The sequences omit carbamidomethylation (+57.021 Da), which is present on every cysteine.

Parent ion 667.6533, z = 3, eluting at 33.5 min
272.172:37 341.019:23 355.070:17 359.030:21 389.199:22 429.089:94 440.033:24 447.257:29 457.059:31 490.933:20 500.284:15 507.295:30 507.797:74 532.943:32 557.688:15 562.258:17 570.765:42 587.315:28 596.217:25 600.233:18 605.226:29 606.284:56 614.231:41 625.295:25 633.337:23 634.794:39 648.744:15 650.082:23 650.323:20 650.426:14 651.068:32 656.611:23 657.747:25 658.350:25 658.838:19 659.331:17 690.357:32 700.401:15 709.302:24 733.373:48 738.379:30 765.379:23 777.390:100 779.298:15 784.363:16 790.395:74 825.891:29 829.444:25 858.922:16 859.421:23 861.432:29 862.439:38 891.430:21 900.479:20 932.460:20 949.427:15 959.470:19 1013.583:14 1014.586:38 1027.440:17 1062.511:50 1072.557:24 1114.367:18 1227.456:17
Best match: TLYEGNDSFLAGPTEATSK 60%
Measured neutral mass: 1999.938 Da
Marked peaks:
790.40 y(8)
733.37 y(7)
861.43 y(9)
389.20 y(4)-NH3
1027.44 b(9)

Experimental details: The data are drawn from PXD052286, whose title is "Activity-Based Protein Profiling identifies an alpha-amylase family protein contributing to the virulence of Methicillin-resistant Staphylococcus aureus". The sample was taken from Staphylococcus aureus. Conditions of this sample: strain: USA300 JE2; material: cells; medium: tryptic soy agar with 100 mM MgCl2; time: 24 h growth; extract: streptavidin enrichment of probe-labelled proteins. Proteins were subjected to digestion with trypsin. Recorded with CID fragmentation (instrument: LTQ Orbitrap).